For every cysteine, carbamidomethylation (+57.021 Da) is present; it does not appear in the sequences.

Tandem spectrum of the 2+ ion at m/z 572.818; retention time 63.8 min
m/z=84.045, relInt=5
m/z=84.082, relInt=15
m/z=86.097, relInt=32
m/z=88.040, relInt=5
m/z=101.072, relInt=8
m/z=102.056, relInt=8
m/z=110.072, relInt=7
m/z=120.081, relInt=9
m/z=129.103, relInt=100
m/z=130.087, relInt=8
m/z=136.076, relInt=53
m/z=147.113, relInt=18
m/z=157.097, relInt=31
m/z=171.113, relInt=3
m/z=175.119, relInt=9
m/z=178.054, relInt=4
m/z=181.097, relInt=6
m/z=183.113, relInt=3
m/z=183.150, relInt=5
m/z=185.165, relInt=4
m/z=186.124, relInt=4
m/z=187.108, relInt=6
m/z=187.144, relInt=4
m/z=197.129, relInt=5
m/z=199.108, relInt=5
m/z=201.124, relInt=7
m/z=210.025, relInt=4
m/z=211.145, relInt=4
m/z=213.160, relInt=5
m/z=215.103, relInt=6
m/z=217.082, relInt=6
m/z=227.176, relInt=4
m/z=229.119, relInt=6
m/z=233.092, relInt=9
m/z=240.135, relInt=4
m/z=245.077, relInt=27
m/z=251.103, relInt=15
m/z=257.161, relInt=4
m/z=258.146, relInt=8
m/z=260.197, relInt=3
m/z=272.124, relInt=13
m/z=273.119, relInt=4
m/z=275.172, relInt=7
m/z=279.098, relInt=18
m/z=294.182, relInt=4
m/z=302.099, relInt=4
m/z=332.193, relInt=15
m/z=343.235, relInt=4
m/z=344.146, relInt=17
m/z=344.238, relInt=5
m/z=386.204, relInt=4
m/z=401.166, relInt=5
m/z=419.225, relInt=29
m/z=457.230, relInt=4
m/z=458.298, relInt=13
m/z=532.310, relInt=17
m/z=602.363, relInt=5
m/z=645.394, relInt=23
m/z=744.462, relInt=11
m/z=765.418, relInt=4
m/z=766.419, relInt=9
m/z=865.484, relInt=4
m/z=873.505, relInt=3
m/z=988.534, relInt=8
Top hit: GVDEVLISGQK (prob. 0.99)
PTMs: none; Intensity explained: 68%; Bond coverage: 9 of 10; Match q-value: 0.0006; Precursor neutral mass: 1143.621 Da
Peaks accounted for: 84.045 = Imm-E-18, 84.082 = Imm-K-17, 86.097 = Imm-L/I, 88.040 = Imm-D, 101.072 = Imm-Q, 102.056 = Imm-E, 129.103 = a2, 130.087 = y1-17, 147.113 = y1, 157.097 = b2, 183.113 = int. IS-18, 185.165 = int. VL-28, 187.108 = int. VD-28, 201.124 = int. IS, 213.160 = int. VL, 215.103 = int. VD, 217.082 = int. DE-28, 227.176 = int. LI, 229.119 = int. EV, 245.077 = int. DE, 257.161 = y2-18, 258.146 = y2-17, 272.124 = b3, 273.119 = int. SGQ, 275.172 = y2, 332.193 = y3, 344.146 = int. VDE, 386.204 = int. ISGQ, 401.166 = b4, 419.225 = y4, 457.230 = int. DEVL, 532.310 = y5, 645.394 = y6, 744.462 = y7, 873.505 = y8, 988.534 = y9

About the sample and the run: The enzyme used for digestion was trypsin. Note that the data were acquired on Q Exactive with HCD fragmentation.